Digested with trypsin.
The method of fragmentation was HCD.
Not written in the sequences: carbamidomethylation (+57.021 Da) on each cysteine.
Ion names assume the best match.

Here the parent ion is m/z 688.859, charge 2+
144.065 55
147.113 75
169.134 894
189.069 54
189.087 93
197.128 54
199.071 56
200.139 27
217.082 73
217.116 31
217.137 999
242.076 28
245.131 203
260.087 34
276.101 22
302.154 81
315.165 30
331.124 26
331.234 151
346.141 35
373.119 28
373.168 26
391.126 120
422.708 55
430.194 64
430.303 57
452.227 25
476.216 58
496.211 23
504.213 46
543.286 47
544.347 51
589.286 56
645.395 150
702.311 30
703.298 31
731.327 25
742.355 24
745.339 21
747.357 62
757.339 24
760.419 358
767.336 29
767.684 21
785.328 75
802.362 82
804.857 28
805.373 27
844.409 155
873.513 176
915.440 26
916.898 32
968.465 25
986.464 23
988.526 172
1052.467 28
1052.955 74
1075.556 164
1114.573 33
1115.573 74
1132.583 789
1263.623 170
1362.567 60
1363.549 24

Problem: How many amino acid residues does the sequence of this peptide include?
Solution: A total of 13 residues.

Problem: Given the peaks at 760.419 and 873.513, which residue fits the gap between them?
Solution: Gap 113.094: leucine or isoleucine (L/I), residue mass 113.084.

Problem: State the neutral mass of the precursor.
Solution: 1375.703 Da, the result of (m/z minus 1.00728) times 2.

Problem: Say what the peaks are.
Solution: 147.113 [y1], 189.069 [MG internal], 189.087 [DT-CO internal], 199.071 [DT-H2O internal], 200.139 [y2-H2O], 217.082 [DT internal], 217.137 [a2], 242.076 [GSD-H2O internal], 245.131 [b2], 260.087 [GSD internal], 276.101 [MGS internal], 302.154 [b3], 315.165 [TNV internal], 331.124 [DTN internal], 331.234 [y3], 391.126 [MGSD internal], 430.194 [DTNV internal], 430.303 [y4], 476.216 [a5], 504.213 [b5], 544.347 [y5], 645.395 [y6], 760.419 [y7], 873.513 [y8], 988.526 [y9], 1075.556 [y10], 1114.573 [y11-H2O], 1132.583 [y11], 1263.623 [y12]

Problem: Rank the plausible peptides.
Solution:
  IMGSDIDTNVLAK (secure)

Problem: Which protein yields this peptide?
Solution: protein-glutamate O-methyltransferase (cheR, Q6MJE8, Bdellovibrio bacteriovorus), residues 141 to 153.

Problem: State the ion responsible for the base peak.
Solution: For m/z 217.137, the assignment is a2: the first 2 residues (IM), charge 1+, minus CO.

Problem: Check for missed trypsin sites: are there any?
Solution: There are none.